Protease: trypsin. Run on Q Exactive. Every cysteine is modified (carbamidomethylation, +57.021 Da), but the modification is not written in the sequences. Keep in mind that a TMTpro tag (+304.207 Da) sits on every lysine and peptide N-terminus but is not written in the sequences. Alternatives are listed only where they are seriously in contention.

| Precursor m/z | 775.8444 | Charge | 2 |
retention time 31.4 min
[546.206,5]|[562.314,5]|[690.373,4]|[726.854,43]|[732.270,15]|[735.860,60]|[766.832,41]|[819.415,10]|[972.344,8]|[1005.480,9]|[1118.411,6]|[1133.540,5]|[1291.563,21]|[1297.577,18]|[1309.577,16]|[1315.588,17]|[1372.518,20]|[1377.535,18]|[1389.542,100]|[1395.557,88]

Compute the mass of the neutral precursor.
Neutral mass = 2 × (m/z − 1.00728) = 1549.674 Da.

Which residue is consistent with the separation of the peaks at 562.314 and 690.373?
Observed 128.059, residue mass 128.059, matched to glutamine (Q).

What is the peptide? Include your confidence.
QEQEGEQY(+79.97)R
Estimated confidence: 0.99

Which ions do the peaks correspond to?
726.854 precursor-H3PO4++, 766.832 precursor-H2O++, 732.270 y5, 819.415 b4, 1005.480 b6, 972.344 y7-NH3, 1118.411 y8, 562.314 b2, 546.206 y3, 1133.540 b7, 690.373 b3

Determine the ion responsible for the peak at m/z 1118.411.
That peak, m/z 1118.411, is y8: the last 8 residues (EQEGEQYR), charge 1+.

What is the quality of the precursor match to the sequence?
Theoretical m/z 775.8440; mass error +0.5 ppm.